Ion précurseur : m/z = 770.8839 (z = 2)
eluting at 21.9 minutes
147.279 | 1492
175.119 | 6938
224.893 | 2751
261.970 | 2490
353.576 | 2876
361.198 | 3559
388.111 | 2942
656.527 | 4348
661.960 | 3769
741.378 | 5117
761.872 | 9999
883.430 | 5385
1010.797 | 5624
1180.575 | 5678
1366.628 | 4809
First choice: GFRPAEGVQETGHR
Certainty: tentative
Ions assigned: 175.119 (y1), 361.198 (b3), 761.872 (prec-H2O++), 883.430 (y8), 1180.575 (y11), 1366.628 (b13)

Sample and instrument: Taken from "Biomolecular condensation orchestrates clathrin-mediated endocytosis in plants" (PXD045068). Sample organism: Arabidopsis thaliana. PSB-D Arabidopsis cell suspension cultures expressing AtEH1-linker-TurboID; biotinylated proteins streptavidin-enriched and digested; LC-MS/MS on Q Exactive; Mascot search; enrichment scored against unrelated-bait TurboID datasets. Experimental condition: strain: PSB-D; material: cell suspension culture. Digestion enzyme: trypsin. The spectra were recorded on Q Exactive.